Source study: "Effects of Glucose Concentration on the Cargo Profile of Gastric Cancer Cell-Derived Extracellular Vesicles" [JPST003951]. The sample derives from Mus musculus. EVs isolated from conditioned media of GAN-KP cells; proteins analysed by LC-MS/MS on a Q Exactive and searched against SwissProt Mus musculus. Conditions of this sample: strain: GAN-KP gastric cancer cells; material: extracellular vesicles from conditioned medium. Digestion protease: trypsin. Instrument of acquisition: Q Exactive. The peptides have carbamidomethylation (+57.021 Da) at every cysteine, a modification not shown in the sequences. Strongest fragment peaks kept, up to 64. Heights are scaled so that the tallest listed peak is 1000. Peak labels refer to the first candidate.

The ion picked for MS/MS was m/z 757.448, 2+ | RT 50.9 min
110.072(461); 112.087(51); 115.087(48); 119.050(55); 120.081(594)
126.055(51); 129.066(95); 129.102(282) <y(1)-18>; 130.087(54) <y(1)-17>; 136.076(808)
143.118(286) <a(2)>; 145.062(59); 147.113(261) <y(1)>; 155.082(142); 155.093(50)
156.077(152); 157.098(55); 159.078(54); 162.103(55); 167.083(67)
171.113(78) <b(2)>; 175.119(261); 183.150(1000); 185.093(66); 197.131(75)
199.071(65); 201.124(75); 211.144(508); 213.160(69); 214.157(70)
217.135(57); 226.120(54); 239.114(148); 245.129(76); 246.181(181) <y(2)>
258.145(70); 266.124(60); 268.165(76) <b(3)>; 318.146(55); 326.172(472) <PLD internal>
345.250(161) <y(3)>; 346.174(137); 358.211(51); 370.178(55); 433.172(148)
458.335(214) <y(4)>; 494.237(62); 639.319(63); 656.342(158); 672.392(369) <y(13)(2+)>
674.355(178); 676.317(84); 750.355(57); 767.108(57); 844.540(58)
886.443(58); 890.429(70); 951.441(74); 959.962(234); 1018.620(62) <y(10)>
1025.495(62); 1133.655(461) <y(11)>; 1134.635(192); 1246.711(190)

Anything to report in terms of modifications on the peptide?
Negative.

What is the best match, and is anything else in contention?
GIPLDSSSSLVIVVK
Confidence in the match: 99%

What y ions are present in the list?
y1, y2, y3, y4, y10, y11 and y13.

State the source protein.
Myoferlin (Myof, Q69ZN7), residues 56 to 70.

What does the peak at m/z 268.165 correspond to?
You are looking at b(3) at m/z 268.165, which corresponds to the first 3 residues (GIP), charge 1+.

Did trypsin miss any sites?
It has none.